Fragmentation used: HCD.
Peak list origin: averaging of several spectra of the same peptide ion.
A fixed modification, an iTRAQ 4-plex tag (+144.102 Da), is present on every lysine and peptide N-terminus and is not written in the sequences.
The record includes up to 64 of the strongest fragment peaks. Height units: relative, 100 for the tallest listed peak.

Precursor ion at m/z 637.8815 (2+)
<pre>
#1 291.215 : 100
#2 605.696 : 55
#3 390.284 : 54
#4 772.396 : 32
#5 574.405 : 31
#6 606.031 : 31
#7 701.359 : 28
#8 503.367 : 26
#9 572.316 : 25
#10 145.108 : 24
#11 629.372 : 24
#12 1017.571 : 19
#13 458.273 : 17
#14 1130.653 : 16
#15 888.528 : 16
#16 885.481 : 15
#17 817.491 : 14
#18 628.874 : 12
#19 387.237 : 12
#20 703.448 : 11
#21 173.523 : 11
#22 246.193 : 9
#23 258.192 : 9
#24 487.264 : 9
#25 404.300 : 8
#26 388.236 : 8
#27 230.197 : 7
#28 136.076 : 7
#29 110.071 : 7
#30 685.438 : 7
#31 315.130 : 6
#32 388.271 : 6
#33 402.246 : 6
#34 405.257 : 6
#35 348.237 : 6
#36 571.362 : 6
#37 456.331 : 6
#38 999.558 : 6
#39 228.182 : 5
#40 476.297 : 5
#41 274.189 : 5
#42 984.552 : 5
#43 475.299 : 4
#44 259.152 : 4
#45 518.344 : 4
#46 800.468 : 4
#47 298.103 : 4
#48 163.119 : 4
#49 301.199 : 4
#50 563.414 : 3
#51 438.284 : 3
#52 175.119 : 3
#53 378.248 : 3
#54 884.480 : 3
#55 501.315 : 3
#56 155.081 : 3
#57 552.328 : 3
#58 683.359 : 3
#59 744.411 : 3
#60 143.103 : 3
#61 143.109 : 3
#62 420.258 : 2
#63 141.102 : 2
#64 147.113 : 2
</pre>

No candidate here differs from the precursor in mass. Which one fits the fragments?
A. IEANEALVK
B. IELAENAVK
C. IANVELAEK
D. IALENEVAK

Answer A: IEANEALVK. The b and y ions that match come to 16 for A, 10 for B, 5 for C and 5 for D.

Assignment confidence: 0.99
Peaks accounted for: y1 291.215 | y2 390.284 | y3 503.367 | y4 574.405 | y5 703.448 | y6 817.491 | y7 888.528 | y8 1017.571 | b1 258.192 | b2 387.237 | b3 458.273 | b4 572.316 | b5 701.359 | b6 772.396 | b7 885.481 | b8 984.552 | y1-NH3 274.189 | y5-H2O 685.438 | y6-NH3 800.468 | y8-H2O 999.558 | a1 230.197 | a6 744.411 | p-H2O^2+ 628.874 | p-NH3^2+ 629.372 | internal EAN 315.130 | whole tag 145.108